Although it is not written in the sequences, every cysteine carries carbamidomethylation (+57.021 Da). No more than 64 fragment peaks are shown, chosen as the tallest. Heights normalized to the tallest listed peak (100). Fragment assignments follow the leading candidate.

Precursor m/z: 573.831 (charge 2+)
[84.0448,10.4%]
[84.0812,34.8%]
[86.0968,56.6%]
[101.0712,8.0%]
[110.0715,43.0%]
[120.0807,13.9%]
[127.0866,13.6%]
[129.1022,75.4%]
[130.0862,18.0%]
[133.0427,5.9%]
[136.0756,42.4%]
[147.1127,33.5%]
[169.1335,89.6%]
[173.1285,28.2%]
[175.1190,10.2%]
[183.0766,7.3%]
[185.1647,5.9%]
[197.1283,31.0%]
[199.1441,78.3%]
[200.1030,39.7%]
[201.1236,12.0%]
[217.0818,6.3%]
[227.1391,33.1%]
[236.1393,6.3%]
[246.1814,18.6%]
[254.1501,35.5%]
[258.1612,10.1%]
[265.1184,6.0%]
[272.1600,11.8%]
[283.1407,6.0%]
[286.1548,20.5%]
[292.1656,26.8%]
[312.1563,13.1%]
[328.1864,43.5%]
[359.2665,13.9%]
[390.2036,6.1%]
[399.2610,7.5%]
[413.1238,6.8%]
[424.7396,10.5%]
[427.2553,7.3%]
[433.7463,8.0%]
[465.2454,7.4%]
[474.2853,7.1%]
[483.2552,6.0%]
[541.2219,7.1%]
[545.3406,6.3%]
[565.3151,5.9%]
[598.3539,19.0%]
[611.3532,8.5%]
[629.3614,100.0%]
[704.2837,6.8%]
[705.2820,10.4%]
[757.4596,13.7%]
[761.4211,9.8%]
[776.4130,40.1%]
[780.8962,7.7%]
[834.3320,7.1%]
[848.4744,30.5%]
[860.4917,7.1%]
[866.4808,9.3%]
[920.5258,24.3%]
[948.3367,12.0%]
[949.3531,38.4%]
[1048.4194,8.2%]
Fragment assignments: y6+ (629.36), a2+ (199.14), y1-H2O+ (129.10), imm. L/I (86.10), imm. Y (136.08), imm. K-NH3 (84.08), y1+ (147.11), b2+ (227.14), y8+ (920.53), y2+ (246.18), y1-NH3+ (130.09), y7+ (757.46), imm. Q-NH3 (84.04), y6-H2O+ (611.35), imm. Q (101.07), b3+ (390.20), internal PGQTV (483.26), internal PGQ (283.14), precursor-NH3++ (565.32)
Proposed peptide: [+26.0157]-SIYKPGQTVK - probable
Modified residues: an acetaldehyde adduct on the N-terminus | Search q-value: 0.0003 | Protein match: Alpha-2-macroglobulin (A2M, P01023) | Position in protein: 136-145 | Organism: Homo sapiens

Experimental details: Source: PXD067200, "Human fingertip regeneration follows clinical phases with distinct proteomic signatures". Species sampled: Homo sapiens. Sample details: material: wound fluid; clinical group: fingertip amputation wound; treatment: silicone finger cap. Proteins were digested with trypsin. Spectrometer: Q Exactive HF.